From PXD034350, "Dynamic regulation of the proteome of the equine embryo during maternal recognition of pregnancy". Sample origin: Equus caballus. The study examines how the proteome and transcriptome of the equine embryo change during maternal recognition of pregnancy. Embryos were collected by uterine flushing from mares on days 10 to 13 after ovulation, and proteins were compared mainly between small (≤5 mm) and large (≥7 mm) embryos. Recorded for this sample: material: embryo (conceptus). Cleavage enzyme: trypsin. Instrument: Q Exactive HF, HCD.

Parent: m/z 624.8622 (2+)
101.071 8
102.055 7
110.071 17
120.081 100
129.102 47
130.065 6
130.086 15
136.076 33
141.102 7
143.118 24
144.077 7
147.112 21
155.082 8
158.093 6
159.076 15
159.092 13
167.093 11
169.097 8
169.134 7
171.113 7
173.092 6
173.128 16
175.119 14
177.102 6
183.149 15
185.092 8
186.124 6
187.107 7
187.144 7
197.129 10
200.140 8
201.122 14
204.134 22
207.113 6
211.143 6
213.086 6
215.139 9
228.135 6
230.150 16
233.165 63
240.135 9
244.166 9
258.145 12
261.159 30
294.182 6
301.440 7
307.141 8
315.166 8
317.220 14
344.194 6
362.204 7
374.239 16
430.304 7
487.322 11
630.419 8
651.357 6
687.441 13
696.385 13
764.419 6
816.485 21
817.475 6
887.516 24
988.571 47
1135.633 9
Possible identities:
  LFTAESLIGLK[+57.0215] (0.25)
  LFTAE[+57.0215]SLIGLK (0.25)
The peaks do not settle the modification site.
Precursor neutral mass: 1247.710 Da
Peak assignments (first sequence):
y1 204.134
y2 317.220
y3 374.239
y4 487.322
y6 687.441
y7 816.485
y8 887.516
y9 988.571
y10 1135.633
b2 261.159
b3 362.204
y1-H2O 186.124
y1-NH3 187.107
b3-H2O 344.194
a2 233.165
IG-CO internal 143.118
TA-H2O internal 155.082
IG internal 171.113
TA internal 173.092
SL-CO internal 173.128
SL internal 201.122
E immonium 102.055
F immonium 120.081